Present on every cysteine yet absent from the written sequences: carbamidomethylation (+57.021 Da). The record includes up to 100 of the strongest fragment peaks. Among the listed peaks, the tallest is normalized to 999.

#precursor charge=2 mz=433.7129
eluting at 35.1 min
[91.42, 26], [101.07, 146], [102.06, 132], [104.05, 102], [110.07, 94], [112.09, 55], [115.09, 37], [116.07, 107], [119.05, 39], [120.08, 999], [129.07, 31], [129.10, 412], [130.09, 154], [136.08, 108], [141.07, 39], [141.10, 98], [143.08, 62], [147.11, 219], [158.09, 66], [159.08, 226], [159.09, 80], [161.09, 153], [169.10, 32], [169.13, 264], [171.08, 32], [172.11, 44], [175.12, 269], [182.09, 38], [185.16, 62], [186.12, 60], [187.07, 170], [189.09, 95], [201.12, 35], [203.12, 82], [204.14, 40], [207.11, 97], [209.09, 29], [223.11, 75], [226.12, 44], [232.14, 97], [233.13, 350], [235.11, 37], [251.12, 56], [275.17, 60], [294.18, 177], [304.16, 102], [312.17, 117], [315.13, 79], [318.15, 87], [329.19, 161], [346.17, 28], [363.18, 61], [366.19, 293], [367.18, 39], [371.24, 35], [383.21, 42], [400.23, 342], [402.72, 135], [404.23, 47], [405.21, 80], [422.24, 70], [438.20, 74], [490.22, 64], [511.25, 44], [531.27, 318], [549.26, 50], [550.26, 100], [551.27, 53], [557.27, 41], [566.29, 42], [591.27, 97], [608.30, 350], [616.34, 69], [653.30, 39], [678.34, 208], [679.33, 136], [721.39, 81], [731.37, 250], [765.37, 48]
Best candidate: TSFMAPGR
How sure: 99%
Modifications: none
Share of listed intensity explained: 34%
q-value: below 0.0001
Protein match: Thioesterase domain-containing protein (Rmet_1850, Q1LM97)
Position in protein: 88-95
Protein's organism: Cupriavidus metallidurans
Annotation: {"104.05": "immonium M", "112.09": "immonium R-NH3", "120.08": "immonium F", "158.09": "y(1)-NH3+", "161.09": "a(2)+", "171.08": "b(2)-H2O+", "175.12": "y(1)+", "189.09": "b(2)+", "226.12": "internal-APG", "232.14": "y(2)+", "312.17": "y(3)-NH3+", "318.15": "b(3)-H2O+", "329.19": "y(3)+", "383.21": "y(4)-NH3+", "400.23": "y(4)+", "531.27": "y(5)+", "678.34": "y(6)+", "765.37": "y(7)+"}

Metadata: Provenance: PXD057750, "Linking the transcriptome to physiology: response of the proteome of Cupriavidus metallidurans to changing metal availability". The sample originates from Cupriavidus metallidurans CH34. Sample details: medium: Tris-buffered mineral salt medium with sodium gluconate. The peptides result from digestion with trypsin. Fragmentation: HCD; instrument: Orbitrap Exploris 480.